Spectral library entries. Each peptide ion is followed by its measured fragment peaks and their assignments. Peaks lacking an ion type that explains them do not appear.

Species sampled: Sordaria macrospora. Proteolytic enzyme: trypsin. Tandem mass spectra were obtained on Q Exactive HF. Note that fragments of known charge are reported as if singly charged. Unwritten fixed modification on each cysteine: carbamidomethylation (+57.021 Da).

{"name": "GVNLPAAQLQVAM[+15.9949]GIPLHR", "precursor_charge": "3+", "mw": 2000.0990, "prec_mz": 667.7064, "mass": [1617.895, 1600.858, 1553.900, 1449.794, 1250.706, 1186.710, 1137.625, 1073.631, 1009.563, 945.566, 910.495, 846.501, 839.455, 775.458, 692.423, 609.338, 522.316, 505.288, 481.279, 464.249, 453.284, 384.225, 368.194, 356.230, 312.181, 271.141, 268.166, 242.150, 240.135, 228.135, 214.119, 200.140, 200.105, 175.120, 169.098, 157.098, 141.103], "i": [47, 3, 22, 4, 10, 8, 15, 15, 16, 15, 29, 22, 9, 9, 19, 17, 89, 3, 16, 3, 5, 11, 29, 14, 11, 100, 14, 4, 11, 6, 3, 17, 4, 16, 11, 27, 5], "label": ["y15", "y15-NH3", "y15-CH4SO", "y13", "y11", "y11-CH4SO", "y10", "y10-CH4SO", "y9", "y9-CH4SO", "y8", "y8-CH4SO", "y7", "y7-CH4SO", "y6", "internal PAAQLQ", "y4", "y9^2+", "b5", "b5-NH3", "a5", "b4", "internal PAAQ", "a4", "y2", "b3", "internal GIP", "internal QL", "internal PAA", "internal NL", "internal VN", "internal NL-CO", "internal AQ", "y1", "internal PA", "b2", "internal PA-CO"]}
Reliability: near certain, 99%

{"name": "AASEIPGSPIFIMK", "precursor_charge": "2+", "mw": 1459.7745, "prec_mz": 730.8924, "mass": [1102.626, 989.551, 971.532, 892.500, 835.468, 748.447, 602.335, 599.322, 538.311, 472.237, 471.298, 454.231, 452.251, 444.246, 427.222, 401.205, 391.241, 359.156, 358.213, 355.197, 341.146, 298.178, 288.119, 278.154, 270.109, 243.135, 242.114, 230.114, 217.082, 215.140, 212.103, 211.145, 199.072, 189.087, 185.094, 183.150, 159.077, 155.082, 147.113, 143.082, 130.087, 129.103, 120.081, 115.087, 102.056], "i": [3, 100, 4, 5, 2, 6, 2, 13, 8, 4, 5, 6, 6, 10, 5, 6, 1, 29, 7, 2, 34, 2, 4, 4, 6, 2, 4, 9, 17, 3, 9, 7, 9, 2, 3, 5, 4, 2, 7, 10, 3, 9, 7, 4, 2], "label": ["y10", "y9", "y9-H2O", "y8", "y7", "y6", "internal PIFIM", "internal PGSPIF", "y4", "b5", "internal PIFI", "b5-H2O", "internal PGSPI", "a5", "internal SEIP", "internal ASEI", "y3", "b4", "internal PIF", "internal IPGS", "b4-H2O", "internal SPI", "internal ASE", "y2", "internal ASE-H2O", "internal EI", "internal PGS", "b3", "internal SE", "internal EI-CO", "b3-H2O", "internal IP", "internal SE-H2O", "internal SE-CO", "internal SP", "internal IP-CO", "internal AS", "internal PG", "y1", "b2", "y1-NH3", "y1-H2O", "imm. F", "a2", "imm. E"]}
Reliability: near certain, 99%